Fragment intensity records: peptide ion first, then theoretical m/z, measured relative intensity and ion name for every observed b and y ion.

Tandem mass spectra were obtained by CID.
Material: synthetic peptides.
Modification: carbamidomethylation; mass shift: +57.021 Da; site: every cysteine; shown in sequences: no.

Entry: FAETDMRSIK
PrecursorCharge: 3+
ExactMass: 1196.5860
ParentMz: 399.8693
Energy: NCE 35
masses: [130.602,147.113,219.113,260.197,317.689,348.155,375.202,426.189,469.705,490.247,503.330,526.247,564.230,634.370]
heights: [1,2,18,1,100,4,3,14,2,96,1,48,21,1]
ion: ["y2++","y1","b2","y2","y5++","b3","y6++","b7++","b8++","y8++","y4","b9++","b5","y5"]

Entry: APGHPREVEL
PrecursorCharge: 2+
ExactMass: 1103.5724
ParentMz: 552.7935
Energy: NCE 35
masses: [169.097,226.119,261.145,363.178,373.191,422.725,440.238,460.230,468.749,487.246,489.255,517.275,616.331,645.357,742.409,745.374,844.442,879.468,936.490,973.485]
heights: [1,1,2,29,3,16,35,2,36,91,1,75,2,2,100,3,12,8,16,4]
ion: ["b2","b3","y2","b4","b7++","b8++","y7++","b5","y8++","b9++","y4","y9++","b6","y5","y6","b7","b8","y7","y8","b9"]

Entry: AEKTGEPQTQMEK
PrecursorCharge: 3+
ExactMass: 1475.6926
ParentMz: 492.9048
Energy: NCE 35
masses: [201.087,276.155,308.650,318.655,329.182,357.177,407.196,421.206,430.230,431.210,471.730,487.251,535.254,574.766,601.280,616.294,636.302,638.814,665.801,703.335,713.346,764.361,841.405,861.413]
heights: [10,2,4,3,2,5,8,21,2,100,8,2,9,7,3,57,30,50,9,5,1,3,2,4]
ion: ["b2","y2","b6++","y5++","b3","b7++","y3","b8++","b4","y7++","b9++","b5","y4","y10++","b11++","b6","y5","y11++","b12++","y12++","b7","y6","b8","y7"]

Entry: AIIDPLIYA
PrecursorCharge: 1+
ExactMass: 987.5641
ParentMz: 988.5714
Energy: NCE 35
masses: [413.239,510.292,576.339,623.376,691.366,736.460,804.450,899.524]
heights: [1,3,14,31,4,100,2,58]
ion: ["b4","b5","y5","b6","y6","b7","y7","b8"]

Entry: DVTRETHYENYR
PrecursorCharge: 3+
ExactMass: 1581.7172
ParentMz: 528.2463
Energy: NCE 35
masses: [175.119,215.103,338.182,372.669,420.204,441.199,452.225,472.251,491.723,501.736,556.244,566.257,581.268,601.294,623.278,634.294,684.818,702.342,704.810,744.331,839.401,881.390]
heights: [2,3,3,6,30,19,21,3,82,12,1,11,49,54,8,3,62,25,4,100,20,4]
ion: ["y1","b2","y2","y5++","b7++","y6++","y3","b4","y7++","b8++","y8++","b9++","y4","b5","b10++","y9++","y10++","b6","b11++","y5","b7","y6"]

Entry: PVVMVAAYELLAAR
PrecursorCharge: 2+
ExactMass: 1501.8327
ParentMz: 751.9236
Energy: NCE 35
masses: [246.156,296.197,317.193,427.237,430.277,526.306,543.361,597.343,653.863,668.380,672.404,831.443,835.467,906.504,960.486,977.541,1073.570,1076.610,1186.654,1207.650,1257.691,1306.719,1328.728]
heights: [6,16,25,23,20,31,16,28,2,28,25,15,56,55,15,100,23,38,31,28,13,26,8]
ion: ["y2","b3","y3","b4","y4","b5","y5","b6","y12++","b7","y6","b8","y7","y8","b9","y9","b10","y10","b11","y11","b12","y12","b13"]

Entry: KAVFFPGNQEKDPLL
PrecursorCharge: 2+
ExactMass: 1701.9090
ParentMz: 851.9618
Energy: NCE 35
masses: [299.208,342.239,446.276,457.266,585.361,593.345,623.833,629.327,681.346,690.397,702.862,714.403,729.872,747.419,752.396,786.414,787.914,842.462,956.505,989.520,1013.526,1110.579,1118.563,1246.658,1257.647,1361.685,1404.716,1458.738,1574.821]
heights: [3,15,10,6,8,37,3,11,21,2,5,9,31,3,4,100,17,38,5,4,3,47,10,17,16,49,6,15,6]
ion: ["b3","y3","b4","y4","y5","b5","b11++","y11++","b12++","b6","y12++","y6","b13++","b7","y13++","b14++","y14++","y7","y8","b9","y9","y10","b10","b11","y11","b12","y12","b13","y14"]

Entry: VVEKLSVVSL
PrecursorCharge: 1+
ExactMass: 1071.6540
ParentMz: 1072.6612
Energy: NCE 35
masses: [456.282,569.366,656.398,745.482,755.466,854.535,874.524,941.567]
heights: [4,18,25,5,47,100,6,44]
ion: ["b4","b5","b6","y7","b7","b8","y8","b9"]

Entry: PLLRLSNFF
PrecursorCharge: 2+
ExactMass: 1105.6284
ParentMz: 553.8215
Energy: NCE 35
masses: [166.086,211.144,297.210,313.155,324.228,340.726,392.211,397.748,427.198,448.753,471.282,480.329,505.295,514.230,593.413,680.445,783.415,794.488,896.499,941.557,1009.583]
heights: [8,25,8,21,17,29,33,33,17,33,100,50,50,50,21,38,21,58,33,54,12]
ion: ["y1","b2","b5++","y2","b3","b6++","y6++","b7++","y3","y7++","b8++","b4","y8++","y4","b5","b6","y6","b7","y7","b8","y8"]